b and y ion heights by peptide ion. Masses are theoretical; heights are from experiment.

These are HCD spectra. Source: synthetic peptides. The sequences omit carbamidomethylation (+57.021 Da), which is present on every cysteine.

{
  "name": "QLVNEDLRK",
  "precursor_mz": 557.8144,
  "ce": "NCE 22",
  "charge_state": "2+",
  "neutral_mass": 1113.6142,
  "mzs": [147.113, 242.150, 341.218, 416.298, 484.762, 493.785, 774.410, 873.479],
  "intensities": [401, 682, 182, 403, 303, 247, 770, 1000],
  "ann": ["y1", "b2", "b3", "y3", "b8(2+)", "y8(2+)", "y6", "y7"]
}

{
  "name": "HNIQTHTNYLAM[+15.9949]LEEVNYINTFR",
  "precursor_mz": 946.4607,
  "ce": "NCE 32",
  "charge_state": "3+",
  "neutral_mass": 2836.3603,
  "mzs": [175.119, 252.109, 322.187, 365.193, 366.183, 416.707, 423.235, 473.728, 493.252, 537.278, 555.260, 594.299, 611.802, 647.320, 650.362, 720.838, 731.358, 777.380, 813.425, 832.406, 841.901, 906.423, 927.468, 946.467, 955.957, 1012.978, 1026.537, 1094.510, 1109.512, 1122.541, 1155.579, 1222.596, 1284.622, 1293.633, 1293.636, 1397.706, 1544.741, 1553.753, 1615.778, 1728.863],
  "intensities": [123, 303, 70, 82, 62, 108, 87, 448, 114, 269, 1000, 101, 490, 766, 246, 579, 120, 98, 250, 62, 130, 137, 708, 341, 37, 31, 448, 23, 147, 28, 521, 168, 457, 160, 160, 271, 65, 47, 73, 16],
  "ann": ["y1", "b2", "y2", "b3", "b6(2+)", "b7(2+)", "y3", "b8(2+)", "b4", "y4", "b9(2+)", "b5", "b10(2+)", "b11(2+)", "y5", "b12(2+)", "b6", "b13(2+)", "y6", "b7", "b14(2+)", "b15(2+)", "y7", "y15(2+)", "b16(2+)", "b17(2+)", "y8", "b18(2+)", "b9", "y18(2+)", "y9", "b10", "y10", "b11", "y21(2+)", "y11", "y12", "b13", "y13", "y14"]
}

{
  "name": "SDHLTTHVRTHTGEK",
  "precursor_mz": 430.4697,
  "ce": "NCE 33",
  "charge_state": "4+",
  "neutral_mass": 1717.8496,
  "mzs": [147.113, 203.066, 333.177, 340.125, 355.525, 422.890, 434.225, 453.209, 460.585, 464.254, 506.271, 532.783, 583.307, 633.831, 690.373],
  "intensities": [1000, 236, 370, 673, 416, 241, 414, 342, 288, 939, 695, 657, 238, 479, 241],
  "ann": ["y1", "b2", "y3", "b3", "y9(3+)", "y11(3+)", "y4", "b4", "y12(3+)", "y8(2+)", "y13(3+)", "y9(2+)", "y10(2+)", "y11(2+)", "y12(2+)"]
}

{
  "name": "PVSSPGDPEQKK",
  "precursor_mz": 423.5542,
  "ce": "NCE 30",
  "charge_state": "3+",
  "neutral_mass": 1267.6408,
  "mzs": [147.113, 197.128, 275.208, 284.160, 315.184, 371.193, 403.266, 449.735, 493.251, 525.267, 532.309, 536.767, 586.301, 629.362, 640.294, 744.389, 801.410, 898.463, 985.495],
  "intensities": [469, 222, 82, 102, 1000, 247, 99, 637, 117, 85, 185, 87, 68, 639, 153, 64, 62, 141, 18],
  "ann": ["y1", "b2", "y2", "b3", "y5(2+)", "b4", "y3", "y8(2+)", "y9(2+)", "b6", "y4", "y10(2+)", "y11(2+)", "y5", "b7", "y6", "y7", "y8", "y9"]
}

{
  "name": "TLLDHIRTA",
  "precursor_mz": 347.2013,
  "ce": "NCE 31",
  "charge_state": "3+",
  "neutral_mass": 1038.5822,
  "mzs": [191.103, 215.139, 299.177, 347.200, 347.204, 356.690, 413.233, 460.288, 469.775, 580.309, 597.347, 712.374, 825.458],
  "intensities": [59, 62, 1000, 342, 342, 442, 180, 866, 60, 179, 761, 767, 139],
  "ann": ["y2", "b2", "y5(2+)", "b6(2+)", "y3", "y6(2+)", "y7(2+)", "y4", "y8(2+)", "b5", "y5", "y6", "y7"]
}

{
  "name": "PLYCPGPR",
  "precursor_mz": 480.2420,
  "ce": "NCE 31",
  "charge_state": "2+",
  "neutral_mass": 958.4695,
  "mzs": [175.119, 211.144, 272.172, 293.642, 329.193, 374.207, 426.246, 534.238, 586.277, 749.340, 862.424],
  "intensities": [21, 281, 16, 15, 15, 69, 355, 29, 274, 1000, 436],
  "ann": ["y1", "b2", "y2", "y5(2+)", "y3", "b3", "y4", "b4", "y5", "y6", "y7"]
}

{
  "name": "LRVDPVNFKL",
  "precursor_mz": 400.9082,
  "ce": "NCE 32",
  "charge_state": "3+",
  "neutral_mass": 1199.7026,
  "mzs": [132.102, 242.648, 260.197, 270.192, 291.174, 340.708, 359.218, 369.261, 407.265, 484.288, 521.308, 581.341, 620.377, 680.409, 794.452],
  "intensities": [39, 133, 275, 111, 33, 6, 7, 54, 53, 1000, 183, 646, 15, 30, 7],
  "ann": ["y1", "b4(2+)", "y2", "b2", "b5(2+)", "b6(2+)", "y6(2+)", "b3", "y3", "b4", "y4", "b5", "y5", "b6", "b7"]
}